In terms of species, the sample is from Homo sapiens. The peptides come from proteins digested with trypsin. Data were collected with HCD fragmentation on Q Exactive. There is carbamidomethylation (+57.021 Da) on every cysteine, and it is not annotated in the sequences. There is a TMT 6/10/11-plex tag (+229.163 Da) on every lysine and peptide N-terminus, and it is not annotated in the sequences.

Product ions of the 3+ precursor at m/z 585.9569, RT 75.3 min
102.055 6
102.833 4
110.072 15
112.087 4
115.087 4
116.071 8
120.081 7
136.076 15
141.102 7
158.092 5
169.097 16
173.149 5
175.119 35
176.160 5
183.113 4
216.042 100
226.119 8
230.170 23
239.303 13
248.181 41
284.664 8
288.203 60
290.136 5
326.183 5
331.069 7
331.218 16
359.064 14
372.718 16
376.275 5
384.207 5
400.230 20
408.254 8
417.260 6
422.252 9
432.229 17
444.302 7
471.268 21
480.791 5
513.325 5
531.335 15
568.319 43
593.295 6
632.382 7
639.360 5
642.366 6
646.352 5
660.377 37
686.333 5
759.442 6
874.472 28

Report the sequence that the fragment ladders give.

At charge 3+, a precursor m/z of 585.9569 gives a neutral mass of 1754.849 Da.

The y ions, taken from the C-terminus, build up from water plus a proton (19.018):
y1 175.119: +156.101 = R
y 400.230: +225.111 = possibly P + Q (order not shown)
y 471.268: +71.038 = A
y 568.319: +97.051 = P
y 639.360: +71.041 = A
From the end of the y ladder to the whole peptide (MH+): 1116.50 = residues not identified by this step

Reading the b ions from the N-terminus, with a proton (1.007) as the start:
b1 331.218: +330.211 = T with the terminal +229.16
b2 444.302: +113.084 = L/I
b3 531.335: +87.033 = S
b4 660.377: +129.042 = E
b5 759.442: +99.065 = V
b6 874.472: +115.030 = D

Across the two ladders, b 874.472 to the complement of y 639.360: 243.03 = Y(+79.97)

What the steps support is TLSEVDY(+79.97)APA<225.111>R; they leave the rest open. Any L could be I.

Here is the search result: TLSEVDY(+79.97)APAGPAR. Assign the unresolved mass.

225.111 Da is GPA, whose residues add up to 225.111.
Calculated mass 1754.844 Da; observed 1754.849 Da.

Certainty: confident
Peak identities: 175.119 -> y1, 400.230 -> y4, 471.268 -> y5, 568.319 -> y6, 284.664 -> y6^2+, 639.360 -> y7, 331.218 -> b1, 444.302 -> b2, 531.335 -> b3, 660.377 -> b4, 759.442 -> b5, 874.472 -> b6, 158.092 -> y1-NH3, 326.183 -> y3-NH3, 513.325 -> b3-H2O, 642.366 -> b4-H2O, 632.382 -> a4, 226.119 -> int. PAG, 102.055 -> imm E, 112.087 -> imm R-NH3, 136.076 -> imm Y, 216.042 -> imm Y(ph), 230.170 -> intact tag